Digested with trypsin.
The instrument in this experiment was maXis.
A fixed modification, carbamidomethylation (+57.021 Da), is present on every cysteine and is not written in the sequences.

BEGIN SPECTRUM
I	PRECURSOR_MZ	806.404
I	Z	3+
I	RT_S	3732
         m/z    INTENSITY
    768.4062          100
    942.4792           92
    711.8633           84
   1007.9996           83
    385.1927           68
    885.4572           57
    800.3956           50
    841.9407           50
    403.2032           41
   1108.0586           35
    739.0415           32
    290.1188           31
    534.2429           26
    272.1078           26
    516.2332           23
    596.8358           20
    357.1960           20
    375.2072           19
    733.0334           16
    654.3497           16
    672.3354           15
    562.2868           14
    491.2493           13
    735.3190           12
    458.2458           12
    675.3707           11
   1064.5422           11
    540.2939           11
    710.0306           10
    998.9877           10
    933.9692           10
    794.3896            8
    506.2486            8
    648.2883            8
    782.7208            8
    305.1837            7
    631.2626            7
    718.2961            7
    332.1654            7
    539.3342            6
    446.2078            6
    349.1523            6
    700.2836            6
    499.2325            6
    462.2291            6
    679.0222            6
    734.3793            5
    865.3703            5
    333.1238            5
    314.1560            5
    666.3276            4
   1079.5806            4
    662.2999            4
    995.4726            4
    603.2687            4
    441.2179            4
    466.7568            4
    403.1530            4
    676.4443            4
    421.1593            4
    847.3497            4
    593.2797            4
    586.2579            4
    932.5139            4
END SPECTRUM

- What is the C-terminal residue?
  K (lysine).

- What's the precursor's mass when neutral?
  The expression (m/z − 1.00728) × 3 evaluates to 2416.190 Da.

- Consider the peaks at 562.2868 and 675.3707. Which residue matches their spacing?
  The interval measures 113.0839 and matches leucine or isoleucine (L/I), residue mass 113.0841.

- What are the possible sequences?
  - AMSIMNSFIN[+0.9840]DIFEKLAGESAK | firm

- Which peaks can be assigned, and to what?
  768.4062 [y14++], 942.4792 [y17++], 711.8633 [y13++], 1007.9996 [y18++], 385.1927 [b4-H2O+], 885.4572 [y16++], 800.3956 [precursor-H2O+++], 841.9407 [y15++], 403.2032 [b4+], 1108.0586 [y20++], 739.0415 [y20+++], 290.1188 [b3+], 534.2429 [b5+], 272.1078 [b3-H2O+], 516.2332 [b5-H2O+], 596.8358 [y11++], 375.2072 [a4+], 654.3497 [y12++], 562.2868 [y6+], 491.2493 [y5+], 735.3190 [b7+], 458.2458 [y9-NH3++], 675.3707 [y7+], 1064.5422 [y19++], 540.2939 [y10++], 710.0306 [y19+++], 998.9877 [y18-H2O++], 933.9692 [y17-NH3++], 506.2486 [a5+], 648.2883 [b6+], 782.7208 [y21+++], 305.1837 [y3+], 631.2626 [b6-NH3+], 718.2961 [b7-NH3+], 332.1654 [internal-MSI], 446.2078 [internal-SIMN], 349.1523 [internal-NSF], 865.3703 [b8-NH3+], 333.1238 [internal-MNS], 314.1560 [internal-MSI-H2O], 1079.5806 [y10+], 995.4726 [b9+], 466.7568 [y9++], 932.5139 [y9+]